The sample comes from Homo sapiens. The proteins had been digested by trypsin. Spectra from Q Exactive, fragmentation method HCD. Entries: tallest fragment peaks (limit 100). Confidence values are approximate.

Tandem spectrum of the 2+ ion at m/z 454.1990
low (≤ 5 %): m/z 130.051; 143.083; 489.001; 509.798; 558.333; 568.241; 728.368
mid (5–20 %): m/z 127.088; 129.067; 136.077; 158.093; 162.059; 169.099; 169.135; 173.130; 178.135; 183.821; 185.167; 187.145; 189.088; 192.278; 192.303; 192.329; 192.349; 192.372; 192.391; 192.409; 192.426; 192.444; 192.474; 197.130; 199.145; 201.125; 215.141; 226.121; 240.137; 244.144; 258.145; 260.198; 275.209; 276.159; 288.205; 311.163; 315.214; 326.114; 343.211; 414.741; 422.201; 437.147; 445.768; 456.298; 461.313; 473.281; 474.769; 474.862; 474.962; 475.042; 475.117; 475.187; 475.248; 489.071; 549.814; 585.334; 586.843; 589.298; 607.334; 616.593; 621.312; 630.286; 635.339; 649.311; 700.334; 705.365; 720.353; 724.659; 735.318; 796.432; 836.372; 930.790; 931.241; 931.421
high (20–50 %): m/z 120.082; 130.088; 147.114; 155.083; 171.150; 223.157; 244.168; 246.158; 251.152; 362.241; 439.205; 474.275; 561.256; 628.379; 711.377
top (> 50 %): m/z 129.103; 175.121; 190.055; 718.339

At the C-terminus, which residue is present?
R, arginine.

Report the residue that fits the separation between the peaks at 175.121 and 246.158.
Spacing 71.037 -> alanine (A), residue mass 71.037.

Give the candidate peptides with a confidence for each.
[Acetyl]-M[Oxidation]EDVEAR, probability 99%

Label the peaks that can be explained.
175.121 y1; 246.158 y2; 474.275 y4; 589.298 y5; 718.339 y6; 190.055 b1; 158.093 y1-NH3; 700.334 y6-H2O; 162.059 a1; 422.201 precursor-CH4SO(2+)

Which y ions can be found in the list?
y1, y2, y4, y5 and y6.

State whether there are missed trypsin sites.
None.

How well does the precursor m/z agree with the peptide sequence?
Theory gives m/z 454.1949; the error is then +9.0 ppm.